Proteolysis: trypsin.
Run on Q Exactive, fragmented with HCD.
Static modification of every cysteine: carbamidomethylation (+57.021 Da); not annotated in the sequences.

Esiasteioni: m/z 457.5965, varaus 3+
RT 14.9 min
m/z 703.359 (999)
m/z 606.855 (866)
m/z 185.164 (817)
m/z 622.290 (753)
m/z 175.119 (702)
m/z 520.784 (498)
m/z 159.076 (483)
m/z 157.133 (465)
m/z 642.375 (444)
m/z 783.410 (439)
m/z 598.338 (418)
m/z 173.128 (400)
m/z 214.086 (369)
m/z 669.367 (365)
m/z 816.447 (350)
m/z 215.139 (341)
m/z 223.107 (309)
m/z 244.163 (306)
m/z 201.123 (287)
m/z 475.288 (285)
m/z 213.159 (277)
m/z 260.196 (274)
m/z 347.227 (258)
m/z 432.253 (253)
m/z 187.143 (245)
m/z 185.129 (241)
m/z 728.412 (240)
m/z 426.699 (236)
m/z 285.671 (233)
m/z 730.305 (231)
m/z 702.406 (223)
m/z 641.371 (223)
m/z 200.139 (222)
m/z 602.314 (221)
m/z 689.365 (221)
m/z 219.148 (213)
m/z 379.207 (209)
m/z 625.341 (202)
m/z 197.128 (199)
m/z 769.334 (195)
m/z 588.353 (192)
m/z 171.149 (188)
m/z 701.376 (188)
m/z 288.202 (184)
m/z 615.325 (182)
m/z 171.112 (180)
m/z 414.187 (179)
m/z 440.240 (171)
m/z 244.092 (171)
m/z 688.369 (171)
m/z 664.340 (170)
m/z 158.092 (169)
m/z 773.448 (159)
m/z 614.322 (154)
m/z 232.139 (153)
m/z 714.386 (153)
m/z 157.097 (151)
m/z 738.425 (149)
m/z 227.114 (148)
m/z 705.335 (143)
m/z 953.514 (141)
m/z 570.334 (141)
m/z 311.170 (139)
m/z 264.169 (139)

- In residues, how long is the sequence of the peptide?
  It has 13 residues.

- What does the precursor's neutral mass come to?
  By the relation M = (m/z − 1.00728) × 3, M is 1369.768 Da.

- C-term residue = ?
  K, that is, lysine.

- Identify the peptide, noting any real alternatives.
  SASRPVANIQSIK - firm, 99%

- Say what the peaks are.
  159.08: b2+
260.20: y2+
347.23: y3+
440.24: b9-NH3++
475.29: y4+
570.33: a6+
598.34: b6+
606.86: y11++
641.37: a7+
642.38: y12++
669.37: b7+
702.41: y6+
773.45: y7+
783.41: b8+